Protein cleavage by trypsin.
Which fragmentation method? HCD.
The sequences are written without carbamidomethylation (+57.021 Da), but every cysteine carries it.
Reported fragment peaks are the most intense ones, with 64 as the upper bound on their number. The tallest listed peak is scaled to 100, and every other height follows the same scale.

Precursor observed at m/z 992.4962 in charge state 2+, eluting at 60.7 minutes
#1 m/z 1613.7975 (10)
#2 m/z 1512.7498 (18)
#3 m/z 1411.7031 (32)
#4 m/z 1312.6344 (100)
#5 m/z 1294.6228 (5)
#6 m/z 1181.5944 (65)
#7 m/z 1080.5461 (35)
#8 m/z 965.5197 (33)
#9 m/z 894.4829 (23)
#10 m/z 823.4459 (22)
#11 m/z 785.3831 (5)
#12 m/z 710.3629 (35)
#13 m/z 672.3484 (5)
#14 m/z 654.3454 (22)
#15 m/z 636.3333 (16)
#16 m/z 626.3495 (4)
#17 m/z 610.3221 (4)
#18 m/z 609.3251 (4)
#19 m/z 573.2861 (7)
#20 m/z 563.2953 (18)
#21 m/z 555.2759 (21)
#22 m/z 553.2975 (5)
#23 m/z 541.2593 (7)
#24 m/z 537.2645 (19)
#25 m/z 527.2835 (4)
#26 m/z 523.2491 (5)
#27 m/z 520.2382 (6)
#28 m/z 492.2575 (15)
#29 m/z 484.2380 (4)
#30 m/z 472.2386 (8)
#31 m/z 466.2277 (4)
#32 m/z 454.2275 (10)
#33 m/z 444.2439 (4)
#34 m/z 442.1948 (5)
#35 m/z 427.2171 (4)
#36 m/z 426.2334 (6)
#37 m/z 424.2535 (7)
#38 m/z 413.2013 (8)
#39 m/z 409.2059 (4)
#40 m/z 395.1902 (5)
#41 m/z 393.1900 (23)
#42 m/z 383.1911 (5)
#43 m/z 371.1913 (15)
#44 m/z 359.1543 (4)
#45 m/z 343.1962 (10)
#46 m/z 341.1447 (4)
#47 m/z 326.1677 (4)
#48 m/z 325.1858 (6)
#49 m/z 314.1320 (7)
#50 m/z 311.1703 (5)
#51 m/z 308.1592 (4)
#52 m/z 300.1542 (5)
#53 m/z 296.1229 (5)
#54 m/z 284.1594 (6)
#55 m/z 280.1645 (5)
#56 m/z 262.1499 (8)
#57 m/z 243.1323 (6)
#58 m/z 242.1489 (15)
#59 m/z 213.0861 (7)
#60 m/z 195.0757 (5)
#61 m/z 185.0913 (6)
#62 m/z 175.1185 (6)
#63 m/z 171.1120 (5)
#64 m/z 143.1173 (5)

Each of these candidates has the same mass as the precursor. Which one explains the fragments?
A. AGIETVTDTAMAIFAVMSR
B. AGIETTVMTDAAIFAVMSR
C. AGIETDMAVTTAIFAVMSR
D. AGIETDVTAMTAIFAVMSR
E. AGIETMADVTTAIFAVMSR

Candidate B.

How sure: confident, 99%
Fragment assignments: 143.1173 internal GI-CO, 171.1120 internal GI, 175.1185 y1+, 242.1489 b3+, 243.1323 internal IE, 262.1499 y2+, 300.1542 internal GIE, 343.1962 a4+, 359.1543 internal TDAA, 371.1913 b4+, 393.1900 y3+, 444.2439 a5+, 454.2275 b5-H2O+, 472.2386 b5+, 492.2575 y4+, 555.2759 b6-H2O+, 563.2953 y5+, 573.2861 b6+, 654.3454 b7-H2O+, 672.3484 b7+, 710.3629 y6+, 785.3831 b8-H2O+, 823.4459 y7+, 894.4829 y8+, 965.5197 y9+, 1080.5461 y10+, 1181.5944 y11+, 1294.6228 y12-H2O+, 1312.6344 y12+, 1411.7031 y13+, 1512.7498 y14+, 1613.7975 y15+